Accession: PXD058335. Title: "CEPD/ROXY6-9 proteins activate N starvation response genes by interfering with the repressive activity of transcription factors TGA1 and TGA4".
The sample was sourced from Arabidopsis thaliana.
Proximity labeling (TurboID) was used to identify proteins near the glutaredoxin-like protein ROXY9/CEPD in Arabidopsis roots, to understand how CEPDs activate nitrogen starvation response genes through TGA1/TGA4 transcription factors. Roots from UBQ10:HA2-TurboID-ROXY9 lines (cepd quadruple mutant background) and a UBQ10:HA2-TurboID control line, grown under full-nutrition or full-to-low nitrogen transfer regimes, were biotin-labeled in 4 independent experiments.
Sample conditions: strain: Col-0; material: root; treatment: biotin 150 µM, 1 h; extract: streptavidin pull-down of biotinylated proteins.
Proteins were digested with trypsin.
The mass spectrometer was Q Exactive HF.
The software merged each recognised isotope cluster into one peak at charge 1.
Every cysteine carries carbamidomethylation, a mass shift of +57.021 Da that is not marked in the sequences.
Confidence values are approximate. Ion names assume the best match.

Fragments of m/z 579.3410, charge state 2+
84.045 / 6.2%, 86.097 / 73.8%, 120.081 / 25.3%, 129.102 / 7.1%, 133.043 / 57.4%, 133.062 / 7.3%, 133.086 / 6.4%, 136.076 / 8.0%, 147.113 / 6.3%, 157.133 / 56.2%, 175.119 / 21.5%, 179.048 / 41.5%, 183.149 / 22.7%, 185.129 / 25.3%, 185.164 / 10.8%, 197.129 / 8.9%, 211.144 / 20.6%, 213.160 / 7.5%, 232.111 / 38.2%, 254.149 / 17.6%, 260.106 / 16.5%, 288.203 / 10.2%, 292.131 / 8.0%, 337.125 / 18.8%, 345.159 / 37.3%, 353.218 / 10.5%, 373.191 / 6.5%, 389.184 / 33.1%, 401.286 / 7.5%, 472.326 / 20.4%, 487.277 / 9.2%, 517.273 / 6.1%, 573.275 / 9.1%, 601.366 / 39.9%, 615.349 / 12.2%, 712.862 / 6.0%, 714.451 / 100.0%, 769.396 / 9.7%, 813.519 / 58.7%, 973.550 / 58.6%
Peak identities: {"y(1)": 175.119, "y(2)": 288.203, "y(3)": 401.286, "y(4)": 472.326, "y(5)": 601.366, "y(6)": 714.451, "y(7)": 813.519, "y(8)": 973.550, "y(8)++": 487.277, "b(2)": 185.129, "b(3)": 345.159, "a(2)": 157.133, "internal VL-CO": 185.164, "internal VL": 213.160, "internal CV-CO": 232.111, "internal CV": 260.106, "internal LCV": 373.191, "immonium E-H2O": 84.045, "immonium L/I": 86.097, "immonium C(cam)": 133.043}
Candidate sequences:
1. ALCVLEAILR	99%
Modified residues: only the fixed ones
Formula: C51H92N14O14S
Precursor mass error: +3.1 ppm
Matched intensity: 70%
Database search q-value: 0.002
Measured neutral mass: 1156.667 Da
Residues whose order the peaks leave open: A1-L2